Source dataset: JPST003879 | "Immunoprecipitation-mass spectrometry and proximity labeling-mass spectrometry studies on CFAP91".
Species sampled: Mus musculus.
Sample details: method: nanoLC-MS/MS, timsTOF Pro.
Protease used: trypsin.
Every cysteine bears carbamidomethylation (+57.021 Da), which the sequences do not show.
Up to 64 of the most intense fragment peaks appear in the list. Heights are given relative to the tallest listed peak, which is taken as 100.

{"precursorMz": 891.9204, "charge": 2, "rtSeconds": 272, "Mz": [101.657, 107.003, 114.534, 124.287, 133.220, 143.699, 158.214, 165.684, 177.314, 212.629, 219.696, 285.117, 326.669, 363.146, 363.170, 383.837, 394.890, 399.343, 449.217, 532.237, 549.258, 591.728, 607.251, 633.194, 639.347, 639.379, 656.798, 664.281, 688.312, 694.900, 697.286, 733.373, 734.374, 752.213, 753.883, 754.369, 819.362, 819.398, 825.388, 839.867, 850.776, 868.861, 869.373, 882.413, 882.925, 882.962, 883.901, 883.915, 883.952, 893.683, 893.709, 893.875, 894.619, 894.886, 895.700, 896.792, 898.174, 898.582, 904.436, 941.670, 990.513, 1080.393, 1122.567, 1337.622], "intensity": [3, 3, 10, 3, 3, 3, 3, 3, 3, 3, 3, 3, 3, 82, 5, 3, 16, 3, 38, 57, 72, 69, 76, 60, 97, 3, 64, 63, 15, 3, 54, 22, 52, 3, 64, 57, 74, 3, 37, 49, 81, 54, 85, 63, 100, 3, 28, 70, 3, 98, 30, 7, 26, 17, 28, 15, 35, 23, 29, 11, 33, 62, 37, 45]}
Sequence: NYGLTDEEKAEEEKK (confidence 90%)
Modifications: none; Calculated monoisotopic mass: 1781.8319 Da; Backbone bonds with an ion: 4 of 14; Observed mass: 1781.826 Da; Stretches of unproven order: N1-T5, E8-K9, A10-K15
Fragment matches:
| m/z | ion |
|---|---|
| 882.925 | prec-H2O^2 |
| 549.258 | b5 |
| 664.281 | b6 |
| 532.237 | b5-NH3 |
| 990.513 | y8 |
| 733.373 | y6 |